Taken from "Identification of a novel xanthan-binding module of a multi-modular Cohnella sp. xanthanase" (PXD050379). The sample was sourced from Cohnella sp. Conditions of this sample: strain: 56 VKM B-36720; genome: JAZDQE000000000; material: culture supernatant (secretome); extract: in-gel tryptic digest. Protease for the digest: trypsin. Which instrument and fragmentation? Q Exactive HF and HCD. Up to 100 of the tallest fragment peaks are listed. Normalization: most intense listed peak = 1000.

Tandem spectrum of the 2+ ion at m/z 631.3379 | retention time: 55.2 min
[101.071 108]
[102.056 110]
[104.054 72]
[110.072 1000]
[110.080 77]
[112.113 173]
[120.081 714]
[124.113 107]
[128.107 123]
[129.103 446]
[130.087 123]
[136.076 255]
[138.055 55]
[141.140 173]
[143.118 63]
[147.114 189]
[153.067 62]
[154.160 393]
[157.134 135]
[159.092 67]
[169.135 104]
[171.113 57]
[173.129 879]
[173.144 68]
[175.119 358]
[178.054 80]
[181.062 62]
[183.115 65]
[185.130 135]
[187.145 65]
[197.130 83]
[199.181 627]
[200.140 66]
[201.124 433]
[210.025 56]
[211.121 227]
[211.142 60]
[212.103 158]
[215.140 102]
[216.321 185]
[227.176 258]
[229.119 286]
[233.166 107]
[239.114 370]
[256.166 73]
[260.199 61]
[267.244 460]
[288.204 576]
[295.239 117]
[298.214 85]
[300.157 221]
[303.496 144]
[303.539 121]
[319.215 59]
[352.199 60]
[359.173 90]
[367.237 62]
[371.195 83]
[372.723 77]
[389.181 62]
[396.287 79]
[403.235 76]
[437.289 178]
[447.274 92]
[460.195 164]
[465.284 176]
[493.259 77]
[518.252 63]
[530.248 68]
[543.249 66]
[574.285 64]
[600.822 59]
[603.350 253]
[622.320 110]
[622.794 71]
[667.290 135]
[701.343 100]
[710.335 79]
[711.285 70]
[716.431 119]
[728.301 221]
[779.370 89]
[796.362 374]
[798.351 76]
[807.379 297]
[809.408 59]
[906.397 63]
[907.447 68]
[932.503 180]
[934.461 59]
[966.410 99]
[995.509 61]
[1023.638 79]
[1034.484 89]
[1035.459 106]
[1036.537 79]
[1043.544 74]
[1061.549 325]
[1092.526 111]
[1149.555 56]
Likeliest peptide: SIEDTLSIIDR, 0.98
Modified residues: none; Precursor mass error: +4.0 ppm; Bond coverage: 6 of 10; Protein match: MurR/RpiR family transcriptional regulator (KB449_27190, A0ABT6TRV9); Residues: 112-122; Observed mass: 1260.661 Da
Fragment ions:
| m/z | ion |
|---|---|
| 102.056 | imm(E) |
| 173.129 | a2 |
| 175.119 | y1 |
| 183.115 | b2-18 |
| 201.124 | b2 |
| 403.235 | y3 |
| 603.350 | y5 |
| 716.431 | y6 |
| 932.503 | y8 |
| 1043.544 | y9-18 |
| 1061.549 | y9 |